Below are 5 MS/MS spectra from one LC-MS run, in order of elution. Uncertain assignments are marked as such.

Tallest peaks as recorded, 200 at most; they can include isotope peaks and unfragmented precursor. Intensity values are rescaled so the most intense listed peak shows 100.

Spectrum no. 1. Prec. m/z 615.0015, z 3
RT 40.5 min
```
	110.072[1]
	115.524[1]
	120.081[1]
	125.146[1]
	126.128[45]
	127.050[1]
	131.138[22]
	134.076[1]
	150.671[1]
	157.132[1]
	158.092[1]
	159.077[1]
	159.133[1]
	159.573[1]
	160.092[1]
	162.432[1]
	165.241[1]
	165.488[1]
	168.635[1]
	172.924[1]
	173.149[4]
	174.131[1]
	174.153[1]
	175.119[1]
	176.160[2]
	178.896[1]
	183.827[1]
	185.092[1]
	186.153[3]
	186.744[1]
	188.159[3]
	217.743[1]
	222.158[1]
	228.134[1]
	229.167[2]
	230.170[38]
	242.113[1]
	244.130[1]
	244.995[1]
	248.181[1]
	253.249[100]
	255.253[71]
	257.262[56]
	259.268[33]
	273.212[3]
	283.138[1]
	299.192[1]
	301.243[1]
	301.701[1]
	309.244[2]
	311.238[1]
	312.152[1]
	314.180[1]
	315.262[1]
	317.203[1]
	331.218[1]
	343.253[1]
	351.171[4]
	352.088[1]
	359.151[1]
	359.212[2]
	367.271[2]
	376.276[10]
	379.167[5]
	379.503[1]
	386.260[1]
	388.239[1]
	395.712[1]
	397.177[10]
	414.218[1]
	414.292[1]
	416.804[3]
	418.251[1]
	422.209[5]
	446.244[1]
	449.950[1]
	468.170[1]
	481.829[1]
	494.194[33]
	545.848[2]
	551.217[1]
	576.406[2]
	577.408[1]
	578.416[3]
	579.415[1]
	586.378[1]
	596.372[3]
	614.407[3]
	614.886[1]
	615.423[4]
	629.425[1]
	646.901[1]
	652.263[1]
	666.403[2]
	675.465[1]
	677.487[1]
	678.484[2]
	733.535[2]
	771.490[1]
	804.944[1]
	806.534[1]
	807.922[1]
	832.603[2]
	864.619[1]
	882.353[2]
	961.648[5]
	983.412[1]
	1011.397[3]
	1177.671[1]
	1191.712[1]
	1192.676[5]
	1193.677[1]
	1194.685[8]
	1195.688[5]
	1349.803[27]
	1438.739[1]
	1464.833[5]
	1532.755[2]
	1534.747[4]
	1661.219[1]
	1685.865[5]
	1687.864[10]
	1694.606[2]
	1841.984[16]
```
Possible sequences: {"[+229.1629]-C[+45.9877]N[+0.9840]GTTEEVK[+229.1629]K[+229.1629]": "strong, 90%"}
Neutral mass: 1841.983 Da
Peaks accounted for: 126.128 reporter ion, 131.138 reporter ion, 230.170 whole tag, 351.171 a1, 367.271 y2^2+, 376.276 y1, 379.167 b1, 416.804 y3^2+, 494.194 b2, 545.848 y5^2+, 551.217 b3, 586.378 internal-EVK[+229.1629], 596.372 y6^2+, 646.901 y7^2+, 652.263 b4, 666.403 y8-H2O^2+, 733.535 y2, 832.603 y3, 882.353 b6, 961.648 y4, 1011.397 b7, 1349.803 y8, 1464.833 y9

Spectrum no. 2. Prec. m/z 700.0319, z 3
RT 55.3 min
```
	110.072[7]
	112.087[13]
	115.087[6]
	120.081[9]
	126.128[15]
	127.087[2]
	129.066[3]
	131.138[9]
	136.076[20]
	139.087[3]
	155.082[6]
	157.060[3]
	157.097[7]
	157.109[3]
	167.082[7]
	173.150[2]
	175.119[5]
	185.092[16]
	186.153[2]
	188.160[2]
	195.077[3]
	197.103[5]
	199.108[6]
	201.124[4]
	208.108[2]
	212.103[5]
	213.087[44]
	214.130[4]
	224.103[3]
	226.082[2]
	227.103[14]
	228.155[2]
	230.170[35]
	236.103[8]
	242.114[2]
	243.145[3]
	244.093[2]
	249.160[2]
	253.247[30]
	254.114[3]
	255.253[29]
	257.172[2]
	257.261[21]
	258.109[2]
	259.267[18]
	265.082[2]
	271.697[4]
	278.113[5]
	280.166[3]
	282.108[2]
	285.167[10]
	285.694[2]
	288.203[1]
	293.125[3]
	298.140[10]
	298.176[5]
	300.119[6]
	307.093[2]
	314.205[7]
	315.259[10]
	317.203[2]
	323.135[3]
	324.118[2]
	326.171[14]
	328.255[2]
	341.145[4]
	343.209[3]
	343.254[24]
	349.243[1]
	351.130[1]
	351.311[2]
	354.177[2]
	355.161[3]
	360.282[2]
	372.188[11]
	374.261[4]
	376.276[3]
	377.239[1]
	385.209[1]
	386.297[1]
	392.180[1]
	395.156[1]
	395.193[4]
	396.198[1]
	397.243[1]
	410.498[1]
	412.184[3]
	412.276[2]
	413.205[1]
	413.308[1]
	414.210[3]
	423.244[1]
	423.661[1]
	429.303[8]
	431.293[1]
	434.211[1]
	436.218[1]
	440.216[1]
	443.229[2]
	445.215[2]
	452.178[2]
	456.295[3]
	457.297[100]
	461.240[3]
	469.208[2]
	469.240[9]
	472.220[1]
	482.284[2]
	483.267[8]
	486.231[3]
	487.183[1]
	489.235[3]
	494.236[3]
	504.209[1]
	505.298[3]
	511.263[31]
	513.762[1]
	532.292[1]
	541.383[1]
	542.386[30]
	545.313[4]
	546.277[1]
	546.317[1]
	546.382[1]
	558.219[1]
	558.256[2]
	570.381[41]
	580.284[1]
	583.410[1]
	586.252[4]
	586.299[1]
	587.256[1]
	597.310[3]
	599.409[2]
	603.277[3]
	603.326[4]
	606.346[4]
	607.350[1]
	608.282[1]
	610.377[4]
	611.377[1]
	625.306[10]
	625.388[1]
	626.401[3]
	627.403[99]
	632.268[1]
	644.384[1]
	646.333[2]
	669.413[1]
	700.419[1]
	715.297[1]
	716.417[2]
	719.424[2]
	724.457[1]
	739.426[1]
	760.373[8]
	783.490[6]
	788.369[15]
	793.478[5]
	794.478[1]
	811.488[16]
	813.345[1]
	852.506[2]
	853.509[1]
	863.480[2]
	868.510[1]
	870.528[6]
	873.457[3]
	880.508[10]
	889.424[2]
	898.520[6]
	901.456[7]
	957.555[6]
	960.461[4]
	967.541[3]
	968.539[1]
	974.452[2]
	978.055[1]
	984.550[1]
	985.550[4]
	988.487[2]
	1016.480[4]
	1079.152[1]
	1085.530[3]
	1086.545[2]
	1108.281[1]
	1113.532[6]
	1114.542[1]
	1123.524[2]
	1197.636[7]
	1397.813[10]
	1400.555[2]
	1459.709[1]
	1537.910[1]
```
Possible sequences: unassigned
Neutral mass: 2097.074 Da

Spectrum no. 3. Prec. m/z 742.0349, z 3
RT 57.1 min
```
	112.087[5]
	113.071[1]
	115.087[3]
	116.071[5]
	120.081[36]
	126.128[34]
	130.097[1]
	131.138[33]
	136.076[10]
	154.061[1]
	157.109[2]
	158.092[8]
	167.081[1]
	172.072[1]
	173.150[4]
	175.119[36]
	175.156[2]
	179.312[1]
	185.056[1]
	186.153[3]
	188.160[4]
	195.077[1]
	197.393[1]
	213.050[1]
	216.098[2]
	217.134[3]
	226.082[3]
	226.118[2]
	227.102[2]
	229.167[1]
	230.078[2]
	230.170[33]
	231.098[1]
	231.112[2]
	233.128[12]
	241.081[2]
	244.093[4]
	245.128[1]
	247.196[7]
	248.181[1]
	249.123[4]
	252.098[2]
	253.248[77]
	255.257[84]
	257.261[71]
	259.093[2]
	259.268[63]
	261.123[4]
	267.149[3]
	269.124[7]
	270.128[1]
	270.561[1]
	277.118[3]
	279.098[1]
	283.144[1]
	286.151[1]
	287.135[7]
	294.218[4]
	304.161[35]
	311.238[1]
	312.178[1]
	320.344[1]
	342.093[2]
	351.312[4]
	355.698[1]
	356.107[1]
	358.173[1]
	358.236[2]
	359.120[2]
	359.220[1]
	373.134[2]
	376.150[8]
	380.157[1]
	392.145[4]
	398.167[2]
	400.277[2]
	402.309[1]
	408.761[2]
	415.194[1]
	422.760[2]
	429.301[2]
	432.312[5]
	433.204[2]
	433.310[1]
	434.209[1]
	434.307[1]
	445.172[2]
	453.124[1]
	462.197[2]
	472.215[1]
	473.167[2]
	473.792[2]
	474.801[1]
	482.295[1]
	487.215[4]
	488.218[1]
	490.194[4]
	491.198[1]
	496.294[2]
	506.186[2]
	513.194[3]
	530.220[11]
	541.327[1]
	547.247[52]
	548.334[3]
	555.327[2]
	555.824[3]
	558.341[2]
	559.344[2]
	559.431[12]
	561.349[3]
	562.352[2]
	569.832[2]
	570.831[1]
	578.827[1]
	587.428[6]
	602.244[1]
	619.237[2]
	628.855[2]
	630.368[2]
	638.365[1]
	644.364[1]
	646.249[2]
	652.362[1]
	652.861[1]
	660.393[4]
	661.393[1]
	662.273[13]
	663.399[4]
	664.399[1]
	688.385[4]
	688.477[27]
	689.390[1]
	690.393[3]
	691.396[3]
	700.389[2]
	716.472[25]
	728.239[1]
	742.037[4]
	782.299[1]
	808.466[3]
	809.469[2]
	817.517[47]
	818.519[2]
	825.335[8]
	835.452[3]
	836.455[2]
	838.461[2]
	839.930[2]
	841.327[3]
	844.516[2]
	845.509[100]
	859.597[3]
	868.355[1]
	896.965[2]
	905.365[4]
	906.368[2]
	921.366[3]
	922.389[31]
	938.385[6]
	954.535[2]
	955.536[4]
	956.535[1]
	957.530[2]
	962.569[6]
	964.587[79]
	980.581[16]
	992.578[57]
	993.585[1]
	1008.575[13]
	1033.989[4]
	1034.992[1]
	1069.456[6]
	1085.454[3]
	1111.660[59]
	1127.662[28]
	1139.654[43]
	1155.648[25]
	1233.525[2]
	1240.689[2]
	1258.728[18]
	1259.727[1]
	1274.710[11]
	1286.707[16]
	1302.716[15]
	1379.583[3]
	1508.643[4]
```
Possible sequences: {"[+229.1629]-K[+229.1629]EEFFFP[+15.9949]YDNEER": "very weak, 30%"}
Neutral mass: 2223.083 Da
Peaks accounted for: 112.087 R-NH3 immonium, 120.081 F immonium, 126.128 reporter ion, 131.138 reporter ion, 136.076 Y immonium, 157.109 y1-H2O, 158.092 y1-NH3, 175.119 y1, 216.098 internal-NE-CO, 226.082 internal-NE-H2O, 230.078 internal-DN, 230.170 whole tag, 231.098 internal-EE-CO, 233.128 internal-FP[+15.9949]-CO, 241.081 internal-EE-H2O, 244.093 internal-NE, 249.123 internal-EF-CO, 259.093 internal-EE, 261.123 internal-FP[+15.9949], 277.118 internal-EF, 279.098 internal-YD, 286.151 y2-H2O, 287.135 y2-NH3, 294.218 b1^2+, 304.161 y2, 359.120 internal-DNE, 373.134 internal-NEE, 392.145 internal-P[+15.9949]YD, 415.194 y3-H2O, 433.204 y3, 434.209 y3 iso1, 506.186 internal-P[+15.9949]YDN, 530.220 y4-NH3, 547.247 y4, 559.431 a1, 587.428 b1, 662.273 y5, 688.477 a2, 700.389 b7^2+, 716.472 b2, 742.037 parent^3+, 817.517 a3, 818.519 a3 iso1, 825.335 y6, 845.509 b3, 921.366 y7-NH3, 938.385 y7, 964.587 a4, 992.578 b4, 993.585 b4 iso1, 1085.454 y8, 1111.660 a5, 1139.654 b5, 1258.728 a6, 1259.727 a6 iso1, 1286.707 b6, 1379.583 y10, 1508.643 y11

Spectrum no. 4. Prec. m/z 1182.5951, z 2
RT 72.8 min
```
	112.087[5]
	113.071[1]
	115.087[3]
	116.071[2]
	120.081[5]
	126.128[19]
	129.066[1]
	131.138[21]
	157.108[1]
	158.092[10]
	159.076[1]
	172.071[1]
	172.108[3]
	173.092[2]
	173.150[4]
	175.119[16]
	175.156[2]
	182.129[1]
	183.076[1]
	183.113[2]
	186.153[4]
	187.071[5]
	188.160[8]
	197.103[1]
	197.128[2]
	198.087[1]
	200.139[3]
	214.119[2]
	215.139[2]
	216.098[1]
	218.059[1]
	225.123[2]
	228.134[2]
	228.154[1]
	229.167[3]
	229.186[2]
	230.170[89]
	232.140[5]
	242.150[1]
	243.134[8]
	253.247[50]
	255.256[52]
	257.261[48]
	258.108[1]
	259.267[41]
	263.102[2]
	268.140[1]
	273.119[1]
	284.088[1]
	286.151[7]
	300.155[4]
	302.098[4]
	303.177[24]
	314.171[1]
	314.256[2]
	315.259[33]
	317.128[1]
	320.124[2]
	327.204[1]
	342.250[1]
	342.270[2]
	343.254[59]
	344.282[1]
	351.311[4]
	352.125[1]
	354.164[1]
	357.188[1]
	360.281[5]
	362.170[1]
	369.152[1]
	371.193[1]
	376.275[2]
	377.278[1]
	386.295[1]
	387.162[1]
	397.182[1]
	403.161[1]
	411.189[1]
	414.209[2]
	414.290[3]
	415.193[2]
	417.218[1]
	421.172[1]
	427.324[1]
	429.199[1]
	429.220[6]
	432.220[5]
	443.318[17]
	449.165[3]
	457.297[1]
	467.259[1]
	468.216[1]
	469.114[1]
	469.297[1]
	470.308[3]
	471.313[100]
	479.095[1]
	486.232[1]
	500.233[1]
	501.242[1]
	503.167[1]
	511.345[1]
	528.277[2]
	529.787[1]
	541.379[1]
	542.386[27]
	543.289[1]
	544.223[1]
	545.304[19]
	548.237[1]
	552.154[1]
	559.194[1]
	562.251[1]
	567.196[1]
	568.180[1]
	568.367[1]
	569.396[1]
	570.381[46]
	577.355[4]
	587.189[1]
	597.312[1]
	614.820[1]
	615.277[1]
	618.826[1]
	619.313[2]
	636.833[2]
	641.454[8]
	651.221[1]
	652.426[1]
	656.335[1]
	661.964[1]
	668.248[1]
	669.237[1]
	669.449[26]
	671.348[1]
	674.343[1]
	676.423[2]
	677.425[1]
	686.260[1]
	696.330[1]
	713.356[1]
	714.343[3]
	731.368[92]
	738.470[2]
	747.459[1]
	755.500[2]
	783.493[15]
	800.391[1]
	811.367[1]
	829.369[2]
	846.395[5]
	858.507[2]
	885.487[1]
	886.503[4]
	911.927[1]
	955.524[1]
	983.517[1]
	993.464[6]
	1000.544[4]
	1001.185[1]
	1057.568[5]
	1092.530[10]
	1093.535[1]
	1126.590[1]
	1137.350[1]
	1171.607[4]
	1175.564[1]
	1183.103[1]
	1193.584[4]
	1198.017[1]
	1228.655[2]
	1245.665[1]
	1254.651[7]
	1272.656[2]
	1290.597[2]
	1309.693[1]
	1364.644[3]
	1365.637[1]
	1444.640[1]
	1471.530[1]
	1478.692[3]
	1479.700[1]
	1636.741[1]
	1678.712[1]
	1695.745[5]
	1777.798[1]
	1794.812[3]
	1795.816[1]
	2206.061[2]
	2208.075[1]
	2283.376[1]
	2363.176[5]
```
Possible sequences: {"[+229.1629]-LQVVNCNGNTVFDGELEAGR": "strong, 90%"}
Neutral mass: 2363.176 Da
Peaks accounted for: 112.087 R-NH3 immonium, 120.081 F immonium, 126.128 reporter ion, 129.066 internal-AG, 131.138 reporter ion, 157.108 y1-H2O, 158.092 y1-NH3, 159.076 internal-GE-CO, 172.071 internal-NG, 175.119 y1, 187.071 internal-GE, 198.087 internal-NT-H2O, 200.139 internal-QV-CO, 214.119 internal-VN, 215.139 internal-EL-CO, 216.098 internal-NT, 218.059 internal-NC, 225.123 internal-EL-H2O, 228.134 internal-QV, 230.170 whole tag, 232.140 y2, 243.134 internal-EL, 258.108 internal-EAG, 263.102 internal-FD, 273.119 internal-GNT, 284.088 internal-DGE-H2O, 286.151 y3-NH3, 300.155 internal-GEL, 302.098 internal-DGE, 303.177 y3, 314.171 internal-LEA, 315.259 a1, 317.128 internal-VNC, 320.124 internal-FDG, 327.204 internal-QVV, 343.254 b1, 362.170 internal-VFD, 371.193 internal-LEAG, 387.162 internal-NGNT, 414.209 y4-H2O, 415.193 y4-NH3, 429.199 internal-GELE, 432.220 y4, 443.318 a2, 449.165 internal-FDGE, 471.313 b2, 528.277 y5-NH3, 542.386 a3, 545.304 y5, 570.381 b3, 641.454 a4, 652.426 b4-NH3, 656.335 y6-H2O, 669.449 b4, 674.343 y6, 713.356 y7-H2O, 714.343 y7-NH3, 731.368 y7, 755.500 a5, 783.493 b5, 829.369 y8-NH3, 846.395 y8, 858.507 a6, 886.503 b6, 983.517 b7-NH3, 993.464 y9, 1000.544 b7, 1057.568 b8, 1092.530 y10, 1093.535 y10 iso1, 1171.607 b9, 1175.564 y11-H2O, 1193.584 y11, 1254.651 b10-H2O, 1272.656 b10, 1290.597 y12-NH3, 1364.644 y13, 1365.637 y13 iso1, 1478.692 y14, 1479.700 y14 iso1, 1678.712 y16-NH3, 1695.745 y16, 1794.812 y17, 1795.816 y17 iso1

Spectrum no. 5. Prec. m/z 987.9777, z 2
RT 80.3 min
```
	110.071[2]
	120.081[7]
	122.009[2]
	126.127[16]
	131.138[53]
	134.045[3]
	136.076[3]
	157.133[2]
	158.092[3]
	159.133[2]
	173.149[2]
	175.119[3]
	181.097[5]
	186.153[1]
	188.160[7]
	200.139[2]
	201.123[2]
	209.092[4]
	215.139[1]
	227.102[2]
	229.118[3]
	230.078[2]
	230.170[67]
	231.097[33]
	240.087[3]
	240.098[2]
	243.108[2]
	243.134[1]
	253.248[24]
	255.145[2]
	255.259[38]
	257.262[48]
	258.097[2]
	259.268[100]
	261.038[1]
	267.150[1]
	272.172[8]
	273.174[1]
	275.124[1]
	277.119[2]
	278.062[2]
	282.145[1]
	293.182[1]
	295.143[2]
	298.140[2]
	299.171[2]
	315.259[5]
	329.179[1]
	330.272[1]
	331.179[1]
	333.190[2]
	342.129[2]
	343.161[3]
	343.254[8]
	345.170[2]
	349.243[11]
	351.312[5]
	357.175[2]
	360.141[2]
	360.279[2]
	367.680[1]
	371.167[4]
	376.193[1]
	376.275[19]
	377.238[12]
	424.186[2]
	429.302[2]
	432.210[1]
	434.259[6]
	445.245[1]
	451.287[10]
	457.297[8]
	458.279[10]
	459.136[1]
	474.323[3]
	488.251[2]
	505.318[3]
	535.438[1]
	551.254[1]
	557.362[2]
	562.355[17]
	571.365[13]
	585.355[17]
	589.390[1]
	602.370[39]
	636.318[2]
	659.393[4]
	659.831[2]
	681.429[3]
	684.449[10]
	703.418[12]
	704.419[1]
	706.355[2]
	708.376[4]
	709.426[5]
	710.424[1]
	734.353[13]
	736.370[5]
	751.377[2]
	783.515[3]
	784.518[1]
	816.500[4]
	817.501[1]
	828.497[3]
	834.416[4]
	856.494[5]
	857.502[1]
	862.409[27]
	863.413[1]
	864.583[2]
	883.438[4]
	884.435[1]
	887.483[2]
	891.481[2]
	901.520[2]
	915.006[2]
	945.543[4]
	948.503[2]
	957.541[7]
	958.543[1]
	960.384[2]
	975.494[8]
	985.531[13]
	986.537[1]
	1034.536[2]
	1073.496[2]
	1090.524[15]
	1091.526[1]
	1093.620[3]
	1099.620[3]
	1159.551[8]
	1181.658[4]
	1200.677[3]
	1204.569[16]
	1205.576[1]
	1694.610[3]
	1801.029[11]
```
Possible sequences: {"[+229.1629]-LNQC[+45.9877]QLDNINALEPD": "strong, 90%"}
Neutral mass: 1973.941 Da
Peaks accounted for: 126.127 reporter ion, 131.138 reporter ion, 134.045 y1, 230.170 whole tag, 231.097 y2, 315.259 a1, 342.129 y3-H2O, 343.254 b1, 360.141 y3, 429.302 a2, 457.297 b2, 557.362 a3, 585.355 b3, 706.355 a4, 734.353 b4, 834.416 a5, 862.409 b5, 863.413 b5 iso1, 975.494 b6, 1073.496 b7-NH3, 1090.524 b7, 1091.526 b7 iso1, 1204.569 b8, 1205.576 b8 iso1

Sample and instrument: The sample was sourced from Lathyrus oleraceus subsp. oleraceus. For digestion, trypsin was used. Source instrument: Q Exactive.